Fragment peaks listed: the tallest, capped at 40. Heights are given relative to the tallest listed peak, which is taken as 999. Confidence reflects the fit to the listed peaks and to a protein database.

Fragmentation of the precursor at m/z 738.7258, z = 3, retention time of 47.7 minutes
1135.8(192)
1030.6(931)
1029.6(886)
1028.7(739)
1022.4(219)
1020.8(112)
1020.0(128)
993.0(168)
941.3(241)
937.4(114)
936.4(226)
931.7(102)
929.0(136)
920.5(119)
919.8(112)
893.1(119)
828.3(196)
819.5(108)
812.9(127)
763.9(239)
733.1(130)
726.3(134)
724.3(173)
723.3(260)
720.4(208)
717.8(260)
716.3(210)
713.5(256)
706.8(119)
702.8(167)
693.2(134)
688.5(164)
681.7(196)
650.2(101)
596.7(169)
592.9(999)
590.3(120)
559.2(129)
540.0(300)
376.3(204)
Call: unknown
Precursor neutral mass: 2213.156 Da

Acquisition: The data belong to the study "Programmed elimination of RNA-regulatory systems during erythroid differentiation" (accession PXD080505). The study's record names Homo sapiens and Mus musculus. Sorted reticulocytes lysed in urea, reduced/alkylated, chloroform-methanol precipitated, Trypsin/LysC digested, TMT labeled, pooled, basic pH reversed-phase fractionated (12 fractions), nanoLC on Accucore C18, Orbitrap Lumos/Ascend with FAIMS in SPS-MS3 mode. Experimental condition: material: sorted blood reticulocytes; method: TMT multiplexed, SPS-MS3 with FAIMS; fraction: BPRP fraction 01. Protease: trypsin. Fragment ions were generated by CID. The fragment scans are low resolution (about ±0.5 m/z).